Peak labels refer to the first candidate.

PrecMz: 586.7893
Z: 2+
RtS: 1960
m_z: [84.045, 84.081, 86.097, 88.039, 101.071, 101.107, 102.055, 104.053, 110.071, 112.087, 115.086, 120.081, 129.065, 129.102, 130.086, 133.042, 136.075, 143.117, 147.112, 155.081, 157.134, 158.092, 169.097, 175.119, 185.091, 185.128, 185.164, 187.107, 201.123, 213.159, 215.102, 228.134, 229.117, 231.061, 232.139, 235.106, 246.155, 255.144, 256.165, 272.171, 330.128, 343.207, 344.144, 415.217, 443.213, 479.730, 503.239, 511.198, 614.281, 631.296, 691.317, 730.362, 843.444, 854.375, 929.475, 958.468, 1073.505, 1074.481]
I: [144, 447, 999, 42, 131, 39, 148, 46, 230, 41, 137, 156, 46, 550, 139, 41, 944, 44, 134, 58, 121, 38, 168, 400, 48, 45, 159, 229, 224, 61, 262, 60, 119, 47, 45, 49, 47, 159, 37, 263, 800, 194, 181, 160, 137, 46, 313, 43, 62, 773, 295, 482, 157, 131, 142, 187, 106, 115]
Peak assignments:
  84.05 immonium Q-NH3
  86.10 immonium L/I
  88.04 immonium D
  101.07 immonium Q
  112.09 immonium R-NH3
  133.04 immonium C(cam)
  158.09 y1-NH3
  169.10 internal-AP
  175.12 y1
  185.16 internal-LV-CO
  187.11 a2
  201.12 internal-DL-CO
  213.16 internal-LV
  215.10 b2
  228.13 internal-VQ
  229.12 internal-DL
  231.06 internal-DD
  255.14 y2-NH3
  272.17 y2
  330.13 b3
  343.21 y3
  344.14 internal-DDL
  415.22 a4
  443.21 b4
  503.24 y4
  631.30 y5
  730.36 y6
  843.44 y7
  958.47 y8
  1073.51 y9
Peptide call: VDDLVQC(+57.02)APR [confident]
Modified residues: carbamidomethylation on C7
Chemical formula: C48H81N15O17S
Calculated monoisotopic mass: 1171.5656 Da
Intensity explained: 62%
Species: Phaeocystis antarctica
Precursor neutral mass: 1171.564 Da

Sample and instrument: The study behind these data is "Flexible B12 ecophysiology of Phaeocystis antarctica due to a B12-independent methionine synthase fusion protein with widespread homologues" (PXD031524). The sample under study is from Phaeocystis antarctica. The proteins were cleaved with trypsin. The experiment used Q Exactive as its mass spectrometer.